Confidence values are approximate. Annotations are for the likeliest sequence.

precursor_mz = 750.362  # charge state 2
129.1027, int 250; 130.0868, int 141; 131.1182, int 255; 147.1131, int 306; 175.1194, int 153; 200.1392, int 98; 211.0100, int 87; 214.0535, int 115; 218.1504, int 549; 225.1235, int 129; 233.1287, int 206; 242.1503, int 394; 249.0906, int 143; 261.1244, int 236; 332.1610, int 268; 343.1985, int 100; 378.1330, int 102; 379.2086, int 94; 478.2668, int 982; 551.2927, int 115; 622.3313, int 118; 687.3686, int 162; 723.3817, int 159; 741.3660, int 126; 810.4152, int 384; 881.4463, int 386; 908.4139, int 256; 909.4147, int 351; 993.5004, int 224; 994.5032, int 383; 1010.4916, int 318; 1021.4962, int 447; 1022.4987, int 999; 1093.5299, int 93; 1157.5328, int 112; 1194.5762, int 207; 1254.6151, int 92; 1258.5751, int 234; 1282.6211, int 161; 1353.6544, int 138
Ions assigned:
* 242.1503 = b2
* 881.4463 = y9
* 810.4152 = y8
* 1010.4916 = y10
* 1258.5751 = y12
* 1194.5762 = y12-CH4SO
* 723.3817 = y7
* 175.1194 = y1
* 225.1235 = b2-NH3
* 622.3313 = y6
* 551.2927 = y5
* 1157.5328 = y11
* 378.1330 = int(TM(ox)E)
* 343.1985 = b3
* 379.2086 = y3
* 1093.5299 = y11-CH4SO
Best match: LQTM(ox)EASTATAGFR
Conf.: confident
Also possible: none in contention
Mods: oxidation on M4
Calculated monoisotopic mass: 1498.7086 Da
Explained intensity: 31%
Precursor neutral mass: 1498.709 Da
Stretches of unproven order: L1-Q2, T10-A11, G12-F13

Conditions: The analysed material came from Ectocarpus siliculosus. Proteolytic enzyme: trypsin. Acquired on Q Exactive HF-X with HCD.